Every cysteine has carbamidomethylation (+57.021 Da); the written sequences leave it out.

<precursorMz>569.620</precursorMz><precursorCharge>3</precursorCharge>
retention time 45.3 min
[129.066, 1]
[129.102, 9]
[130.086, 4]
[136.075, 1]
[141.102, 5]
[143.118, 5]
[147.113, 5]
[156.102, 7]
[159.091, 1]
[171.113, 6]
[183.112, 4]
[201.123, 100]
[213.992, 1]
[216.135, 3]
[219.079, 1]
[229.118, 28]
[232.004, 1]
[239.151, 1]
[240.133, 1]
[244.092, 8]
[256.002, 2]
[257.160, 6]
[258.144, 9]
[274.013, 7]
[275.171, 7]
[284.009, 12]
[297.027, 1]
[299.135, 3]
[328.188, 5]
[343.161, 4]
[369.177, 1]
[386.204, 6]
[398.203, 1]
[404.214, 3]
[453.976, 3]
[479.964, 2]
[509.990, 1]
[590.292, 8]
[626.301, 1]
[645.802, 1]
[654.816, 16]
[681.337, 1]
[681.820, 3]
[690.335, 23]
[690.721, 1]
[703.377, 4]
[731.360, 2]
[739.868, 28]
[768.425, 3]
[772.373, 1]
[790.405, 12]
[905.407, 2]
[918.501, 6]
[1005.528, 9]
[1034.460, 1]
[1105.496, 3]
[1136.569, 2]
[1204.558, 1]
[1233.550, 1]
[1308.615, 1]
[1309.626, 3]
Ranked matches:
#1 DIVAGDMSKKSLWEQ (99%)
Mods: none
Intensity explained: 67%
Observed mass: 1705.838 Da
Residues whose order the peaks leave open: D1-I2, K10-Q15
Fragment assignments: 129.066 = y1-H2O; 143.118 = internal VA-CO; 159.091 = immonium W; 171.113 = internal VA; 201.123 = a2; 216.135 = internal SK; 219.079 = internal MS; 229.118 = b2; 244.092 = internal AGD; 328.188 = b3; 343.161 = internal VAGD; 626.301 = y10++; 645.802 = y11-H2O++; 654.816 = y11++; 681.337 = y12-H2O++; 681.820 = y12-NH3++; 690.335 = y12++; 731.360 = y13-NH3++; 739.868 = y13++; 772.373 = b14-NH3++; 790.405 = y6; 918.501 = y7; 1005.528 = y8; 1136.569 = y9; 1308.615 = y11

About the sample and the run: The sample derives from Homo sapiens. Spectra were acquired by HCD fragmentation.